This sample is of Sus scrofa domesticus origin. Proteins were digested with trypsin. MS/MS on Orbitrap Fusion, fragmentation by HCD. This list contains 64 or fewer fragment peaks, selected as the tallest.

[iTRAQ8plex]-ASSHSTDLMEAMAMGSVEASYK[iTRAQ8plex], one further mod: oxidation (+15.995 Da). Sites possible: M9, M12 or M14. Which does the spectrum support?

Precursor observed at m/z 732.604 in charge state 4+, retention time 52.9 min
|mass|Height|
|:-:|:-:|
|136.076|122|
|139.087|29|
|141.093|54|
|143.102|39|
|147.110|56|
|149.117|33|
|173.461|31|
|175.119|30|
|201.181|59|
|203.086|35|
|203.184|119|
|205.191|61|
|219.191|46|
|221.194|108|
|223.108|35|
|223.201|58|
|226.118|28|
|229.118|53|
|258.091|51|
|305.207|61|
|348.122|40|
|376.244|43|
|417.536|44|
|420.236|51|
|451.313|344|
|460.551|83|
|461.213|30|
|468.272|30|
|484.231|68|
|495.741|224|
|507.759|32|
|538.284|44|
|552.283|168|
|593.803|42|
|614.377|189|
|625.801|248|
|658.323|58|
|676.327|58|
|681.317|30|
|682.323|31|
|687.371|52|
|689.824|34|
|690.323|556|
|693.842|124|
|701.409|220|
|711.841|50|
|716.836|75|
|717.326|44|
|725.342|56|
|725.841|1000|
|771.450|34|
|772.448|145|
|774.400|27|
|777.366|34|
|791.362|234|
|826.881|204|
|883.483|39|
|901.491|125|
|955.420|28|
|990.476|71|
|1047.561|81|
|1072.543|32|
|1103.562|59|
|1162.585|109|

M9 accounts for b9^2+ at 625.801, b10^2+ at 690.323 and b11^2+ at 725.841, which M12 cannot do. Placement on M9 fits b9^2+ at 625.801, b10^2+ at 690.323 and b11^2+ at 725.841; placement on M14 does not. Answer: M9 ([iTRAQ8plex]-ASSHSTDLM[Oxidation]EAMAMGSVEASYK[iTRAQ8plex]).

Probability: 99%
Interpreted peaks:
m/z 136.076: imm. Y
m/z 203.086: internal AM
m/z 229.118: internal DL
m/z 348.122: internal M[Oxidation]EA
m/z 376.244: b1
m/z 451.313: y1
m/z 495.741: b7^2+
m/z 552.283: b8^2+
m/z 614.377: y2
m/z 625.801: b9^2+
m/z 681.317: b10-H2O^2+
m/z 687.371: b4
m/z 690.323: b10^2+
m/z 701.409: y3
m/z 716.836: b11-H2O^2+
m/z 725.841: b11^2+
m/z 772.448: y4
m/z 774.400: b5
m/z 791.362: b12^2+
m/z 826.881: b13^2+
m/z 883.483: y5-H2O
m/z 901.491: y5
m/z 955.420: b16-H2O^2+
m/z 990.476: b7
m/z 1103.562: b8